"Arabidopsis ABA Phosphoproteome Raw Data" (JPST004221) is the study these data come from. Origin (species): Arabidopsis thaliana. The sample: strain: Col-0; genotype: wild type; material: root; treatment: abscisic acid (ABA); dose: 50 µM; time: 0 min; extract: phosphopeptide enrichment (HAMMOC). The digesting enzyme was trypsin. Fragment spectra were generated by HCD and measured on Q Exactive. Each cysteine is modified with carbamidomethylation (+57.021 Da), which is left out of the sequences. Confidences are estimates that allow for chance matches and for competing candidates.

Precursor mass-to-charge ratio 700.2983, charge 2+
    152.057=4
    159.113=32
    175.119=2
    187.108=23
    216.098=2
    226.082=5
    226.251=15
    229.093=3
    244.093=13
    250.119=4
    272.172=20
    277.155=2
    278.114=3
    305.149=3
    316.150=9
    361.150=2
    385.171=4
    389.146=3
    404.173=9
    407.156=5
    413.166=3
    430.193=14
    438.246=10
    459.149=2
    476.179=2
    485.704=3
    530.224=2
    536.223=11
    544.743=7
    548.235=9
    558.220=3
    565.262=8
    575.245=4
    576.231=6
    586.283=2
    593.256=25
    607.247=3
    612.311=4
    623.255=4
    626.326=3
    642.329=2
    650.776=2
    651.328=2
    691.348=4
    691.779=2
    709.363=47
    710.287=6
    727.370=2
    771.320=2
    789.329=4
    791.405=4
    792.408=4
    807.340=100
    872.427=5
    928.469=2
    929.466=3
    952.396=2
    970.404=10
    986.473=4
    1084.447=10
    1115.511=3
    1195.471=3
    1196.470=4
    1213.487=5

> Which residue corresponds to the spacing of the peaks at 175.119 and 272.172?
That is a gap of 97.053, so it matches proline (P) (residue mass 97.053).

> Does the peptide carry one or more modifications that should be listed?
Yes. Mods: phosphorylation on S10.

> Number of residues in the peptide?
The peptide is 12 residues long.

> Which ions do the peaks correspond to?
175.119 is y1+, 272.172 is y2+, 536.223 is y4+, 623.255 is y5+, 710.287 is y6+, 807.340 is y7+, 404.173 is y7++, 970.404 is y8+, 485.704 is y8++, 1084.447 is y9+, 1213.487 is y10+, 607.247 is y10++, 187.108 is b2+, 316.150 is b3+, 430.193 is b4+, 593.256 is b5+, 438.246 is y4-H3PO4+, 612.311 is y6-H3PO4+, 709.363 is y7-H3PO4+, 789.329 is y7-H2O+, 872.427 is y8-H3PO4+, 952.396 is y8-H2O+, 986.473 is y9-H3PO4+, 1115.511 is y10-H3PO4+, 1195.471 is y10-H2O+, 1196.470 is y10-NH3+, 413.166 is b4-NH3+, 575.245 is b5-H2O+, 576.231 is b5-NH3+, 159.113 is a2+, 565.262 is a5+, 691.779 is prec-NH3++, 216.098 is int EN-CO, 226.082 is int EN-H2O, 244.093 is int EN, 250.119 is int NY-CO, 278.114 is int NY, 389.146 is int ENY-H2O, 407.156 is int ENY

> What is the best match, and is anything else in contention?
SVENYPSSPS[Phospho]PR
Confidence in the match: 0.99

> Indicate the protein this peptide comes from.
MLO-like protein 2 (MLO2, Q9SXB6), residues 503 to 514; it is shared, with other genes numbering 3.

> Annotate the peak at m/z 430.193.
The signal at m/z 430.193 is annotated b4+: the first 4 residues (SVEN), charge 1+.